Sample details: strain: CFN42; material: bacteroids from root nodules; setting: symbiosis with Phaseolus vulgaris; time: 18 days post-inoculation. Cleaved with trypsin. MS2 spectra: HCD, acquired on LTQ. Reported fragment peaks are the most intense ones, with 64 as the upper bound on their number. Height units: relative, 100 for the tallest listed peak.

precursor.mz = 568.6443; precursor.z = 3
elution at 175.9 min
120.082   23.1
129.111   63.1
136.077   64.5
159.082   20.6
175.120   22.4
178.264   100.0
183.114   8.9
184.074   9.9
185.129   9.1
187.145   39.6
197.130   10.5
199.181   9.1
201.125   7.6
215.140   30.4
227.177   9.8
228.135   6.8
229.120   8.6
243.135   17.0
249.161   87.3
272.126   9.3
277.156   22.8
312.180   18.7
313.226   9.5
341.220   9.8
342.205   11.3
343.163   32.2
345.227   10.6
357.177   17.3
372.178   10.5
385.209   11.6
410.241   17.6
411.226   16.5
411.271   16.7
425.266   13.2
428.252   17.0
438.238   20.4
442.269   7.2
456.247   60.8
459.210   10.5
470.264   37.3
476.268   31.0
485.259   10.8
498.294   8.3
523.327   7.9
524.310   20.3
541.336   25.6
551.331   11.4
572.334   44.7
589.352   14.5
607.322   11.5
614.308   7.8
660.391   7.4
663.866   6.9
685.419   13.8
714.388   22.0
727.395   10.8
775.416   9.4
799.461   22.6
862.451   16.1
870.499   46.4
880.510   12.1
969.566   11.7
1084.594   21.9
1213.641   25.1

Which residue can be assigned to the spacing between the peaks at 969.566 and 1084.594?
It works out to 115.028, which fits aspartate (D) (residue mass 115.027).

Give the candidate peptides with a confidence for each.
YITLEDVANIFIHR
Estimated confidence: almost certain, 99%
Not ruled out: none

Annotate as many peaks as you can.
mz,ion
175.120,y1 +R
312.180,y2 +H
425.266,y3 +I
572.334,y4 +F
685.419,y5 +I
799.461,y6 +N
870.499,y7 +A
969.566,y8 +V
1084.594,y9 +D
1213.641,y10 +E
607.322,y10++
663.866,y11++ +L
714.388,y12++ +T
277.156,b2 +YI
249.161,a2
459.210,TLED internal
120.082,immonium F
136.077,immonium Y